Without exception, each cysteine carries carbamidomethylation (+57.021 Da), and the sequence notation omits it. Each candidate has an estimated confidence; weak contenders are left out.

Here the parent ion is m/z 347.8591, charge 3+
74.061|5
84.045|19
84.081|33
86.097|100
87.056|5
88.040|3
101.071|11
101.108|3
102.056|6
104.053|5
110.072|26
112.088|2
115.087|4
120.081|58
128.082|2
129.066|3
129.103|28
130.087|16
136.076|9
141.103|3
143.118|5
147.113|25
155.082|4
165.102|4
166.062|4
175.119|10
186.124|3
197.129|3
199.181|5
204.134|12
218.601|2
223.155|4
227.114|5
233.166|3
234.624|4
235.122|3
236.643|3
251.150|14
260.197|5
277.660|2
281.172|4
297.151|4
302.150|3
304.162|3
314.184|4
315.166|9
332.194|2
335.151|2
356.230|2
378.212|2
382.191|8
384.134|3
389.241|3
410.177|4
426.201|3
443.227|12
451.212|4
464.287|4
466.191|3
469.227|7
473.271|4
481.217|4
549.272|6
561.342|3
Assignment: LHMSLQQGK, 85%
Modifications: none
Calculated mass: 1040.5437 Da
Error: +11.3 ppm
Cleavages seen: 6 of 8
Measured neutral mass: 1040.555 Da
Order taken from the database: L1-H2, L5-Q6
What each peak is: 74.061 -> y1(2+) | 84.045 -> immonium Q-17 | 84.081 -> immonium K-17 | 86.097 -> immonium L/I | 101.071 -> immonium Q | 101.108 -> immonium K | 104.053 -> immonium M | 110.072 -> immonium H | 129.103 -> y1-18 | 130.087 -> y1-17 | 147.113 -> y1 | 186.124 -> y2-18 | 204.134 -> y2 | 223.155 -> a2 | 251.150 -> b2 | 314.184 -> y3-18 | 315.166 -> y3-17 | 332.194 -> y3 | 382.191 -> b3 | 443.227 -> y4-17 | 451.212 -> b4-18 | 469.227 -> b4
Another precursor seems to contribute: SAHNAPGFLK/3 at m/z 347.85, with 260.197 -> y2 | 410.177 -> b4 | 464.287 -> y4 | 481.217 -> b5 | 561.342 -> y5

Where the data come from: Organism of origin: Mus musculus. Sample details: material: brain tryptic digest; dose: 100 ng peptide injected. Protein digestion was performed with trypsin. Fragmentation by HCD; spectra measured on Q Exactive.